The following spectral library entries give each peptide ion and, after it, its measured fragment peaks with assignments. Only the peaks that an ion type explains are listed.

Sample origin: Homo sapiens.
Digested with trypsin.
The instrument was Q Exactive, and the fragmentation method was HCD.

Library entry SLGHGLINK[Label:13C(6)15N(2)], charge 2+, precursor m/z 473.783
110.072|84 "imm H"
137.117|81 "y1-H2O"
155.127|32 "y1"
167.094|12 "int(GH-CO)"
171.114|9 "int(LG)"
173.129|100 "a2"
195.088|22 "int(GH)"
200.140|37 "int(IN-CO)"
201.124|17 "b2"
228.135|13 "int(IN)"
252.110|11 "int(GHG)"
269.170|30 "y2"
345.215|29 "y6^2"
365.194|20 "int(LGHG)"
452.230|12 "b5"
537.314|12 "a6"
547.294|14 "b6-H2O"
552.359|28 "y5"
565.307|28 "b6"
746.440|25 "y7"
Estimated probability: 99%

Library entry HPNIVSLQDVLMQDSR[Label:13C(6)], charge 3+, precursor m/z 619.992
101.072|25 "imm Q"
104.054|9 "imm M"
110.072|9 "imm H"
164.113|5 "y1-NH3"
173.129|11 "int(SL-CO)"
181.139|14 "y1"
187.108|11 "int(VS)"
201.124|27 "int(SL)"
212.104|6 "int(PN)"
215.103|5 "int(DV)"
228.135|6 "int(NI)"
235.120|22 "b2"
242.150|8 "int(LQ)"
244.094|33 "int(QD)"
268.172|79 "y2"
281.162|5 "b5^2"
315.672|9 "b6-H2O^2"
321.653|6 "y5^2"
324.678|6 "b6^2"
325.186|8 "int(PNI)"
331.153|14 "b3-H2O"
357.178|10 "int(LQD)"
372.214|11 "b7-H2O^2"
383.199|15 "y3"
424.256|5 "int(PNIV)"
462.247|15 "b4"
494.229|8 "y4-NH3"
502.763|9 "b9^2"
511.257|42 "y4"
543.305|10 "b5-H2O"
561.316|30 "b5"
630.337|36 "b6-H2O"
642.298|95 "y5"
648.348|31 "b6"
738.361|6 "y6-NH3"
743.420|13 "b7-H2O"
755.383|100 "y6"
761.432|21 "b7"
854.452|21 "y7"
889.492|6 "b8"
969.481|40 "y8"
986.511|18 "b9-H2O"
1004.520|45 "b9"
1103.587|12 "b10"
Estimated probability: 99%

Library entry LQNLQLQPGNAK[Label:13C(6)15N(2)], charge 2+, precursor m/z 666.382
101.072|8 "imm Q"
137.117|4 "y1-H2O"
155.127|3 "y1"
200.140|9 "int(NL-CO)"
214.156|4 "a2"
225.124|15 "b2-NH3"
226.165|4 "y2"
228.135|6 "int(NL)"
242.151|50 "b2"
243.110|6 "int(QN)"
269.126|7 "int(PGN)"
338.182|2 "b3-H2O"
339.166|11 "b3-NH3"
340.163|10 "int(PGNA)"
340.208|3 "y3"
355.234|2 "int(LQL)"
356.193|31 "b3"
370.210|4 "int(QLQ)"
397.230|4 "y4"
441.284|3 "a4"
452.252|3 "b4-NH3"
469.278|10 "b4"
477.257|9 "y5-NH3"
483.292|2 "int(LQLQ)"
494.283|100 "y5"
580.312|7 "b5-NH3"
597.332|4 "b5"
605.317|16 "y6-NH3"
622.341|8 "y6"
693.400|2 "b6-NH3"
710.417|2 "b6"
735.426|18 "y7"
846.460|12 "y8-NH3"
863.487|14 "y8"
976.567|9 "y9"
1090.612|22 "y10"
1201.634|2 "y11-NH3"
Estimated probability: 99%

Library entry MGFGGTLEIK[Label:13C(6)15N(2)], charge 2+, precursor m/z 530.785
102.056|3 "imm E"
104.054|61 "imm M"
120.081|100 "imm F"
137.117|9 "y1-H2O"
155.128|16 "y1"
161.075|8 "a2"
177.103|11 "int(GF-CO)"
189.070|21 "b2"
205.098|6 "int(GF)"
243.135|4 "int(LE)"
262.119|2 "int(GFG)"
268.212|15 "y2"
329.182|3 "int(GGTL)"
336.138|5 "b3"
379.245|6 "y3-H2O"
397.255|5 "y3"
510.340|5 "y4"
611.384|3 "y5"
668.410|11 "y6"
707.415|3 "y7-H2O"
725.431|40 "y7"
872.501|13 "y8"
911.503|3 "y9-H2O"
929.522|36 "y9"
Estimated probability: 99%